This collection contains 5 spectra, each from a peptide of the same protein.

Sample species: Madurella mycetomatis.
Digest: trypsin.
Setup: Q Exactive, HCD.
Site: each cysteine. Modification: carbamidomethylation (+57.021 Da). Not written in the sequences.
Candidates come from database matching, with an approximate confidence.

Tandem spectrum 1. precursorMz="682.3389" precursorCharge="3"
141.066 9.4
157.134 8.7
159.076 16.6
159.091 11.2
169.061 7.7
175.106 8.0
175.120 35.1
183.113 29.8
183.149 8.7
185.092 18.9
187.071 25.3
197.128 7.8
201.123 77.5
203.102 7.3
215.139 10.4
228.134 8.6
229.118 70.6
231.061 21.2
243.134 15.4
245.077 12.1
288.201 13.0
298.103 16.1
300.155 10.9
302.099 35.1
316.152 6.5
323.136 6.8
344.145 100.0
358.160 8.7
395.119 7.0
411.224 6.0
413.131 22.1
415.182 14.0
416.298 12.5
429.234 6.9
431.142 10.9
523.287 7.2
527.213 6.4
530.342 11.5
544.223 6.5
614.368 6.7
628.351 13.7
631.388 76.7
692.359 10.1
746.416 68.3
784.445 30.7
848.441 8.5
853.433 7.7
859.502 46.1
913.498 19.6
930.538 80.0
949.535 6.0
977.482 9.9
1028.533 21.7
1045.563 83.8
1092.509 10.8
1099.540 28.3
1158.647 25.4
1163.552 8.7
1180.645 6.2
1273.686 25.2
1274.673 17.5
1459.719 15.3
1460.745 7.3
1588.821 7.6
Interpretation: LDDLEGEDLDALDTNKIR
How sure: confident, 99%
Annotation:
| m/z | ion |
|---|---|
| 159.076 | internal EG-CO |
| 169.061 | internal EG-H2O |
| 175.120 | y1 |
| 187.071 | internal EG |
| 201.123 | a2 |
| 215.139 | internal LE-CO |
| 229.118 | b2 |
| 231.061 | internal DD |
| 243.134 | internal LE |
| 245.077 | internal ED |
| 288.201 | y2 |
| 300.155 | internal LEG |
| 302.099 | internal GED |
| 316.152 | a3 |
| 344.145 | b3 |
| 358.160 | internal DLE |
| 415.182 | internal DLEG |
| 416.298 | y3 |
| 431.142 | internal EGED |
| 523.287 | y9 2+ |
| 530.342 | y4 |
| 614.368 | y5-NH3 |
| 631.388 | y5 |
| 746.416 | y6 |
| 859.502 | y7 |
| 930.538 | y8 |
| 1028.533 | y9-NH3 |
| 1045.563 | y9 |
| 1158.647 | y10 |
| 1273.686 | y11 |

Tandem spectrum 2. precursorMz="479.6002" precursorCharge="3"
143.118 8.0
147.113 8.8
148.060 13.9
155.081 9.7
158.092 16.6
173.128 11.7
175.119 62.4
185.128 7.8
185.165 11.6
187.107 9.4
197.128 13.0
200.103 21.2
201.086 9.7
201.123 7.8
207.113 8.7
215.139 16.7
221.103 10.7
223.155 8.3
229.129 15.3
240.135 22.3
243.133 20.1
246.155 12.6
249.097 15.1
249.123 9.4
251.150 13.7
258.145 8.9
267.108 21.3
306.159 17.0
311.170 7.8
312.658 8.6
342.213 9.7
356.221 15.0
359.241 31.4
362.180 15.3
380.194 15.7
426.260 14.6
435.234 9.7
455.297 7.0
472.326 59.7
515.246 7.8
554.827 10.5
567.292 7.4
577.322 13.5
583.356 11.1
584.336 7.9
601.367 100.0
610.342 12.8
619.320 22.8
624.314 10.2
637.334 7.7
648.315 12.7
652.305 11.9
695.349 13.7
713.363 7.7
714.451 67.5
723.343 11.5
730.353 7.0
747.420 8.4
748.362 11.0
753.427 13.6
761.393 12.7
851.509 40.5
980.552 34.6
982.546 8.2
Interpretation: AGAEKEHLEILAR
How sure: confident, 99%
Annotation:
| m/z | ion |
|---|---|
| 158.092 | y1-NH3 |
| 175.119 | y1 |
| 185.128 | internal LA |
| 200.103 | b3 |
| 201.086 | internal AE |
| 215.139 | internal LE-CO |
| 223.155 | internal HL-CO |
| 229.129 | y2-NH3 |
| 240.135 | internal EK-H2O |
| 243.133 | internal LE |
| 246.155 | y2 |
| 249.097 | internal EH-H2O |
| 251.150 | internal HL |
| 258.145 | internal EK |
| 267.108 | internal EH |
| 342.213 | y3-NH3 |
| 356.221 | internal LEI |
| 359.241 | y3 |
| 362.180 | internal EHL-H2O |
| 380.194 | internal EHL |
| 426.260 | y7 2+ |
| 455.297 | y4-NH3 |
| 472.326 | y4 |
| 554.827 | y9 2+ |
| 583.356 | y5-H2O |
| 584.336 | y5-NH3 |
| 601.367 | y5 |
| 610.342 | y10-H2O 2+ |
| 695.349 | a7 |
| 714.451 | y6 |
| 723.343 | b7 |
| 851.509 | y7 |
| 980.552 | y8 |

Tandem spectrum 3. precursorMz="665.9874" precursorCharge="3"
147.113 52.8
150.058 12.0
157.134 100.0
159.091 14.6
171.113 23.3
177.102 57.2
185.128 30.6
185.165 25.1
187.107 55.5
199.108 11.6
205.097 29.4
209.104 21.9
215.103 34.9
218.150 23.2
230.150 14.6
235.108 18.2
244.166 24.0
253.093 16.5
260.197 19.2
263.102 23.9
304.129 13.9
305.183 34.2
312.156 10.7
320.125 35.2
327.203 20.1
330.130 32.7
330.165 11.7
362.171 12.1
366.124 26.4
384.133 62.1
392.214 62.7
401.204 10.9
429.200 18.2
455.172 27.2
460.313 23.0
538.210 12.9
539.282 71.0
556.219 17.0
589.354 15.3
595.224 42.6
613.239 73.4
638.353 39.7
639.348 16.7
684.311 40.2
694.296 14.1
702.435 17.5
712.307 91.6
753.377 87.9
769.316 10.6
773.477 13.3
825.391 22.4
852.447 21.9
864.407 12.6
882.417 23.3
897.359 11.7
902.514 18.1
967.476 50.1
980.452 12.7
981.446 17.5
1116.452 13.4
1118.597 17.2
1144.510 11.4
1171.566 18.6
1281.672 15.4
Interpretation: MDHATGVLGFDVDVFSSAK
How sure: confident, 99%
Annotation:
| m/z | ion |
|---|---|
| 147.113 | y1 |
| 171.113 | internal LG |
| 177.102 | internal GF-CO |
| 187.107 | internal DV-CO |
| 205.097 | internal GF |
| 209.104 | internal HA |
| 215.103 | internal DV |
| 218.150 | y2 |
| 235.108 | internal FS |
| 253.093 | internal DH |
| 263.102 | internal FD |
| 305.183 | y3 |
| 320.125 | internal GFD |
| 327.203 | internal GVLG |
| 330.130 | internal DVD |
| 362.171 | internal FDV |
| 366.124 | b3-H2O |
| 384.133 | b3 |
| 392.214 | y4 |
| 429.200 | internal DVDV |
| 455.172 | b4 |
| 538.210 | b5-H2O |
| 539.282 | y5 |
| 556.219 | b5 |
| 595.224 | b6-H2O |
| 613.239 | b6 |
| 638.353 | y6 |
| 684.311 | a7 |
| 694.296 | b7-H2O |
| 712.307 | b7 |
| 753.377 | y7 |
| 825.391 | b8 |
| 852.447 | y8 |
| 864.407 | b9-H2O |
| 882.417 | b9 |
| 967.476 | y9 |
| 1144.510 | b11 |
| 1171.566 | y11 |

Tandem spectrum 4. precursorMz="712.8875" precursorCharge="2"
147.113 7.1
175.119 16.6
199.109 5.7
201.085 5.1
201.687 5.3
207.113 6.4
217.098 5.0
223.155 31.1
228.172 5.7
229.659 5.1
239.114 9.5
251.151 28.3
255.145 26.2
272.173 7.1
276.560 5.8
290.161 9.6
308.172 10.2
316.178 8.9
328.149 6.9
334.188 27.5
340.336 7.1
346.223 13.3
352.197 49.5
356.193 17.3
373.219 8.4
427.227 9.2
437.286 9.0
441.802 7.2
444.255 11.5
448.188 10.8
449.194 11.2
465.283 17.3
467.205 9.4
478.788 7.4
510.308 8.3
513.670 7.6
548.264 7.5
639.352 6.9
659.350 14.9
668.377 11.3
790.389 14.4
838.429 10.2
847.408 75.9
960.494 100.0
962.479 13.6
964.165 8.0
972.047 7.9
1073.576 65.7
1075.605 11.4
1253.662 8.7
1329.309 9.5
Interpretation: LTHLLGMSQAPTR
How sure: confident, 98%
Annotation:
| m/z | ion |
|---|---|
| 175.119 | y1 |
| 199.109 | internal PT |
| 223.155 | internal HL-CO |
| 239.114 | internal TH |
| 251.151 | internal HL |
| 334.188 | b3-H2O |
| 352.197 | b3 |
| 356.193 | y3-NH3 |
| 373.219 | y3 |
| 427.227 | b8 2+ |
| 437.286 | a4 |
| 444.255 | y4 |
| 465.283 | b4 |
| 659.350 | y6 |
| 790.389 | y7 |
| 847.408 | y8 |
| 960.494 | y9 |
| 1073.576 | y10 |

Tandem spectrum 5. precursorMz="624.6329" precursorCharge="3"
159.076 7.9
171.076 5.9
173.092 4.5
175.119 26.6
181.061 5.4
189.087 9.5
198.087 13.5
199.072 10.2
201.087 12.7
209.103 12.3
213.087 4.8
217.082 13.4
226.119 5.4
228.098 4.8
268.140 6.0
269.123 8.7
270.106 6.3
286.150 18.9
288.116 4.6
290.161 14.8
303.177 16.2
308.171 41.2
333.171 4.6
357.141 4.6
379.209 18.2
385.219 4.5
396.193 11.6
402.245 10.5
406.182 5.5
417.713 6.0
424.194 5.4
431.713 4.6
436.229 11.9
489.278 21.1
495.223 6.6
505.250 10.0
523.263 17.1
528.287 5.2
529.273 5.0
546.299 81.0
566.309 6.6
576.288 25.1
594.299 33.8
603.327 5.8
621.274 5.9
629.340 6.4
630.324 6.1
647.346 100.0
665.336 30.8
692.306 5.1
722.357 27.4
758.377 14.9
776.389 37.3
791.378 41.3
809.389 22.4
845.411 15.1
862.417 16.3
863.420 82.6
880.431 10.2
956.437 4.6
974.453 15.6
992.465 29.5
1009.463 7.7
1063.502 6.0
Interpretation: AVHAGSAAGSAESETGSVQR
How sure: confident, 99%
Annotation:
| m/z | ion |
|---|---|
| 159.076 | internal SA |
| 173.092 | internal AE-CO |
| 175.119 | y1 |
| 189.087 | internal ES-CO |
| 199.072 | internal ES-H2O |
| 201.087 | internal AE |
| 209.103 | internal HA |
| 217.082 | internal ES |
| 270.106 | internal SAE-H2O |
| 286.150 | y2-NH3 |
| 288.116 | internal SAE |
| 290.161 | b3-H2O |
| 303.177 | y2 |
| 308.171 | b3 |
| 333.171 | b8 2+ |
| 379.209 | b4 |
| 385.219 | y3-NH3 |
| 396.193 | b10-H2O 2+ |
| 402.245 | y3 |
| 431.713 | b11-H2O 2+ |
| 436.229 | b5 |
| 489.278 | y4 |
| 505.250 | b6-H2O |
| 523.263 | b6 |
| 528.287 | y5-H2O |
| 529.273 | y5-NH3 |
| 546.299 | y5 |
| 576.288 | b7-H2O |
| 594.299 | b7 |
| 629.340 | y6-H2O |
| 630.324 | y6-NH3 |
| 647.346 | y6 |
| 665.336 | b8 |
| 692.306 | b16 2+ |
| 722.357 | b9 |
| 758.377 | y7-H2O |
| 776.389 | y7 |
| 791.378 | b10-H2O |
| 809.389 | b10 |
| 845.411 | y8-H2O |
| 862.417 | b11-H2O |
| 863.420 | y8 |
| 880.431 | b11 |
| 974.453 | y9-H2O |
| 992.465 | y9 |
| 1009.463 | b12 |
| 1063.502 | y10 |

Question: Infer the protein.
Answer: Eukaryotic translation initiation factor 3 subunit A (TIF32, A0A175VX97).

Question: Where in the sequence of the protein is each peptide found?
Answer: LTHLLGMSQAPTR (408-420), MDHATGVLGFDVDVFSSAK (538-556), AVHAGSAAGSAESETGSVQR (557-576), AGAEKEHLEILAR (624-636), LDDLEGEDLDALDTNKIR (710-727).

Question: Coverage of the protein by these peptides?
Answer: 8% of the sequence (83 out of 1095 residues).